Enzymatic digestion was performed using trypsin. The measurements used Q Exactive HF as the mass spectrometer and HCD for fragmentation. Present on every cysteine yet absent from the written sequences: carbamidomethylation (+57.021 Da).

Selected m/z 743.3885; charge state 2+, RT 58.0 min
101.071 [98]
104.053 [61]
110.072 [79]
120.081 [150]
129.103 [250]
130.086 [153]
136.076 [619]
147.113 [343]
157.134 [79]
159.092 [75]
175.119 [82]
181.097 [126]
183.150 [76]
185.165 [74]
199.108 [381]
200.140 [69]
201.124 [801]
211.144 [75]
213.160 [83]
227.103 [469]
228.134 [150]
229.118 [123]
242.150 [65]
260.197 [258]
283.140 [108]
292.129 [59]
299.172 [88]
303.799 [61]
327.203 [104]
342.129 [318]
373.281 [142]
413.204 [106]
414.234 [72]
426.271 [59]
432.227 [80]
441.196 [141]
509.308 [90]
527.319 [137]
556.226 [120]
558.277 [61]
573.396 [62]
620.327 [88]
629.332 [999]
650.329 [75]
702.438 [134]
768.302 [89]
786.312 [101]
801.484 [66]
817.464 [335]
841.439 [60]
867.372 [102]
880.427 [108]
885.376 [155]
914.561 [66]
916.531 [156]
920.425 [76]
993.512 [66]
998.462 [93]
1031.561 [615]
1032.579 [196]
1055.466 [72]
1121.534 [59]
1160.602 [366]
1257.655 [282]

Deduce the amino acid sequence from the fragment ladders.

The precursor appears at m/z 743.3885 with charge 2+; its neutral mass is 1484.762 Da.

y series from the C-terminal end, starting value H2O + H+ (19.018):
y1 147.113: +128.095 = K
y2 260.197: +113.084 = L/I
y3 373.281: +113.084 = L/I
y5 573.396: +200.115 = possibly L/I + S, or T + V (order not shown)
y6 702.438: +129.042 = E
y7 817.464: +115.026 = D
y8 916.531: +99.067 = V
y9 1031.561: +115.030 = D
y10 1160.602: +129.041 = E
y11 1257.655: +97.053 = P
The last y ion falls 228.11 short of MH+, which corresponds to possibly D + L/I, or E + V (order not shown)

These singly charged ions give only part of the sequence: (228.11 Da)PEDVDE(200.115 Da)LLK. L = Leu or Ile.

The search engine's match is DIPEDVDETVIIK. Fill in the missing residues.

228.11 Da is DI, whose residues add up to 228.111.
200.115 Da is TV, whose residues add up to 200.116.
The whole peptide comes to 1484.761 Da, against 1484.762 measured.

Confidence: very strong
Peak annotations:
- 129.10: y1-18
- 130.09: y1-17
- 147.11: y1
- 183.15: IP-28 internal
- 185.17: VI-28 internal
- 199.11: PE-28 internal
- 201.12: a2
- 211.14: IP internal
- 213.16: VI internal
- 227.10: PE internal
- 229.12: b2
- 260.20: y2
- 342.13: PED internal
- 373.28: y3
- 441.20: PEDV internal
- 556.23: PEDVD internal
- 573.40: y5
- 620.33: y11-18(2+)
- 629.33: y11(2+)
- 702.44: y6
- 817.46: y7
- 916.53: y8
- 1031.56: y9
- 1160.60: y10
- 1257.66: y11